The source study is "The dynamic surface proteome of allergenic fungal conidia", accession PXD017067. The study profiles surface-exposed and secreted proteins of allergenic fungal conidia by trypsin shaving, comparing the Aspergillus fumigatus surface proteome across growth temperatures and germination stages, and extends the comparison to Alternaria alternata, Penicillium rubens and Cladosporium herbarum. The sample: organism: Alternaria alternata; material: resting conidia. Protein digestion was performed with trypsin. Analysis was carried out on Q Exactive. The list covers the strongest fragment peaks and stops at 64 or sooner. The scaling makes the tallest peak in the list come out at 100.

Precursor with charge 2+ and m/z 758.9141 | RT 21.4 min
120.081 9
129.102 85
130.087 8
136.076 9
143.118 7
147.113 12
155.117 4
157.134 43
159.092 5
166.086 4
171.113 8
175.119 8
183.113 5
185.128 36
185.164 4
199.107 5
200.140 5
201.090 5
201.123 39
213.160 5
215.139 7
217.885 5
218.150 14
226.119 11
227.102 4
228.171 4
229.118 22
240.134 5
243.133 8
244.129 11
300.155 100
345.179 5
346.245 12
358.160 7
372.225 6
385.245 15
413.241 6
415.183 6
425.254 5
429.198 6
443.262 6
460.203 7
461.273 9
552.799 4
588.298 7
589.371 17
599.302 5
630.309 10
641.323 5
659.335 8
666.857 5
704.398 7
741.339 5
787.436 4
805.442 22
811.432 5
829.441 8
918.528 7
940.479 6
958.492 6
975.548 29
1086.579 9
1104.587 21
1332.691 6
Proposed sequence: ALDIEGITDKDKAK
Conf.: confident, 99%
Modifications: none | Molecular formula: C65H113N17O24 | Precursor mass error: -0.5 ppm | Explained intensity: 79% | Bonds covered: 12 of 13 | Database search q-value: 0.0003 | Neutral mass: 1515.814 Da | Residues whose order the peaks leave open: A1-L2
Assignments: {"129.102": "y1-18", "130.087": "y1-17", "143.118": "int. GI-28", "147.113": "y1", "157.134": "a2", "171.113": "int. GI", "185.128": "b2", "200.140": "y2-18", "201.123": "y2-17", "215.139": "int. IT", "218.150": "y2", "229.118": "int. LD", "243.133": "int. IE", "244.129": "int. DK", "300.155": "b3", "345.179": "int. TDK", "346.245": "y3", "358.160": "int. DIE", "372.225": "int. KDK", "385.245": "a4", "413.241": "b4", "415.183": "int. DIEG", "443.262": "y4-18", "460.203": "int. TDKD", "461.273": "y4", "552.799": "y10^2", "589.371": "y5", "599.302": "b6", "666.857": "y12^2", "704.398": "y6", "787.436": "y7-18", "805.442": "y7", "918.528": "y8", "975.548": "y9", "1086.579": "y10-18", "1104.587": "y10", "1332.691": "y12"}